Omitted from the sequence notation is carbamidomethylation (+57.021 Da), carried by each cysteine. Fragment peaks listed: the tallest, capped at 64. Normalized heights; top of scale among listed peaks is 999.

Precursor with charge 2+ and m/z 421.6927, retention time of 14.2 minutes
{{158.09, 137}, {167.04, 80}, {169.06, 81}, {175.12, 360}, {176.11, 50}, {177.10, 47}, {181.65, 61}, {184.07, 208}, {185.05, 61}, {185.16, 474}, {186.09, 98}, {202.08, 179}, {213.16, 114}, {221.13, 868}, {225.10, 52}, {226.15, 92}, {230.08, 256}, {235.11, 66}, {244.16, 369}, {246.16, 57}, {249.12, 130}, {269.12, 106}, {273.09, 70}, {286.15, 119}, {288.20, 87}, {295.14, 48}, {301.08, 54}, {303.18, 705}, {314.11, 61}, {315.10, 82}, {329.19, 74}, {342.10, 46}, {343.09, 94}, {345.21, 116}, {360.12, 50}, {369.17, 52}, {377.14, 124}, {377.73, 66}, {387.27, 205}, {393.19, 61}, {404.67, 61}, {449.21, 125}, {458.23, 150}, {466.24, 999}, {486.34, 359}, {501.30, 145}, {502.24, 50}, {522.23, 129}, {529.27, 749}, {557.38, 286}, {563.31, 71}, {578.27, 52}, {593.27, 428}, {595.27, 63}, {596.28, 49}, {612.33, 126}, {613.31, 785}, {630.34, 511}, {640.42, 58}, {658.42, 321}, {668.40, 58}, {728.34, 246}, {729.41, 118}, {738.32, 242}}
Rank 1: NDFYGAR - 99%
Modified residues: none | Chemical formula: C37H51N11O12 | Theoretical neutral mass: 841.3719 Da | Backbone bonds with an ion: 6 of 6 | Protein match: Riboflavin kinase (FMN1, Q03778) | Location: 164-170 | Taxon: Saccharomyces cerevisiae
Fragment annotation: 175.12 [y1], 246.16 [y2], 303.18 [y3], 466.24 [y4], 613.31 [y5], 728.34 [y6], 230.08 [b2], 377.14 [b3], 158.09 [y1-NH3], 286.15 [y3-NH3], 449.21 [y4-NH3], 596.28 [y5-NH3], 360.12 [b3-NH3], 202.08 [a2]

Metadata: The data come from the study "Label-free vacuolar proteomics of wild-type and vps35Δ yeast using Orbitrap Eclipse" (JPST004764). Organism(s): Saccharomyces cerevisiae. Sample details: strain: BY4741; material: isolated vacuoles; genotype: vps35 deletion; time: stationary phase. Digestion protease: trypsin. These are HCD spectra acquired on Orbitrap Eclipse.